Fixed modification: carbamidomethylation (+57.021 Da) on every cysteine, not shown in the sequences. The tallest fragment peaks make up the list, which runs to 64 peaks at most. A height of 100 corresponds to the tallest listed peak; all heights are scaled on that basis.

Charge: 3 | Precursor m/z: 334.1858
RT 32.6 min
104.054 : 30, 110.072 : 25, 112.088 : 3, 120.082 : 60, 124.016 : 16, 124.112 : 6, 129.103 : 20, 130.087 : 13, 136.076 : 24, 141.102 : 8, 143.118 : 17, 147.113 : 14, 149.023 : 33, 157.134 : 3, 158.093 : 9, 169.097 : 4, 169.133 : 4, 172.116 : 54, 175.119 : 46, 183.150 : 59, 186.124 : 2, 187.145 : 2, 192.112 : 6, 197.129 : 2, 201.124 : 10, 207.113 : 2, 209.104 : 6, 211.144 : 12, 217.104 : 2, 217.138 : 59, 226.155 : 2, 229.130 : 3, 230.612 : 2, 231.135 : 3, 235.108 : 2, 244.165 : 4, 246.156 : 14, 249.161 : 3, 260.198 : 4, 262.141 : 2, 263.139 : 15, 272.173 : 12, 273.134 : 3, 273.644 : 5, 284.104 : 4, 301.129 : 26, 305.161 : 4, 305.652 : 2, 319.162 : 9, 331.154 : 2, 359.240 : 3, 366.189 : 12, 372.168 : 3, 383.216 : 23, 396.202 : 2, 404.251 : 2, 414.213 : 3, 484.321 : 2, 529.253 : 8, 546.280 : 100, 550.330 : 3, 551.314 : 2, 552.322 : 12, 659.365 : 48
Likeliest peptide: MLPIYHAR
Estimated confidence: very high
Other contenders: none in contention
Calculated monoisotopic mass: 999.5324 Da
Share of listed intensity explained: 59%
From protein: Dihydropyrimidinase (HMPREF9195_02030, A0AA87TE55)
Measured neutral mass: 999.536 Da
Residues whose order the peaks leave open: M1-P3
What each peak is: y4 at 546.280 | internal-LP-CO at 183.150 | a2 at 217.138 | y5 at 659.365 | y1 at 175.119 | imm(M) at 104.054 | internal-YH at 301.129 | imm(H) at 110.072 | imm(Y) at 136.076 | y3 at 383.216 | y2 at 246.156 | y3-NH3 at 366.189 | internal-LP at 211.144 | y1-NH3 at 158.093 | y4-NH3 at 529.253 | y3++ at 192.112 | internal-HA at 209.104 | y4++ at 273.644 | internal-IYH at 414.213 | internal-YHA at 372.168 | imm(R-NH3) at 112.088 | internal-YH-CO at 273.134 | y2-NH3 at 229.130

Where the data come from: Sample details: organism: Treponema sp. T19; material: cell pellet. Digestion of the proteins employed trypsin. Acquired on Q Exactive.